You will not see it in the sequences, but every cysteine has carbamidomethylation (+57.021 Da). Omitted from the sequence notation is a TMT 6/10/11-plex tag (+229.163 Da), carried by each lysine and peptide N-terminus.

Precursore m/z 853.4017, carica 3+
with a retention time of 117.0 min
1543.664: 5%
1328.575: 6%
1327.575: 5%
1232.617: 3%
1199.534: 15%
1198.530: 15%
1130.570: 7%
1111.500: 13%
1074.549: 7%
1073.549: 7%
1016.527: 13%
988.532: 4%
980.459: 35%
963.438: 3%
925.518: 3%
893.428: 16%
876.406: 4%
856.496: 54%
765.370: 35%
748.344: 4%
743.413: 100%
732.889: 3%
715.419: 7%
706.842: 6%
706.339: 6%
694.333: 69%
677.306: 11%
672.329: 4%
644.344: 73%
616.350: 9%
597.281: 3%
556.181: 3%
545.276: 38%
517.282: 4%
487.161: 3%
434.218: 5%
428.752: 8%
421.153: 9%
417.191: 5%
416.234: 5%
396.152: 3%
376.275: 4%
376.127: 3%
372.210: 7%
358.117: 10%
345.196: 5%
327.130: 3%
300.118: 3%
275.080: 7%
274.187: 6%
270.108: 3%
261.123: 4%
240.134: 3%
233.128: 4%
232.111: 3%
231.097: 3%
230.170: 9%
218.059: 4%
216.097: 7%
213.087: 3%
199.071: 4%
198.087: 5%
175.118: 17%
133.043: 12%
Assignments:
mz,ion
175.118,y1
274.187,y2
434.218,y3
597.281,y4
694.333,y5
765.370,y6
893.428,y7
980.459,y8
1111.500,y9
1198.530,y10
1327.575,y11
345.196,b1
416.234,b2
545.276,b3
644.344,b4
743.413,b5
856.496,b6
1016.527,b7
1073.549,b8
1130.570,b9
417.191,y3-NH3
677.306,y5-NH3
748.344,y6-NH3
876.406,y7-NH3
963.438,y8-NH3
517.282,a3
616.350,a4
715.419,a5
988.532,a7
198.087,int. SQ-H2O
213.087,int. TE-H2O
216.097,int. SQ
218.059,int. CG
231.097,int. TE
233.128,int. PY-CO
261.123,int. PY
275.080,int. CGG
376.127,int. CGGT
421.153,int. PYC
133.043,immonium C(cam)
230.170,whole tag
1074.549,b8 iso1
1199.534,y10 iso1
1328.575,y11 iso1
Sequence: DAEVVLCGGTESMSQAPYCVR, probability 0.99
Mods: only the fixed ones; Formula: C103[13C]4H173N28[15N]O37S3; Precursor error: +0.7 ppm; Share of listed intensity explained: 89%; Bonds covered: 20 of 20; Species: Felis catus; Neutral mass: 2557.183 Da

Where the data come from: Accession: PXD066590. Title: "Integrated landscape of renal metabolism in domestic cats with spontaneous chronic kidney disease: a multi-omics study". The sample was prepared from Felis catus. Sample conditions: material: kidney cortex. Proteins were digested with trypsin. Tandem mass spectra were obtained on Orbitrap Fusion Lumos.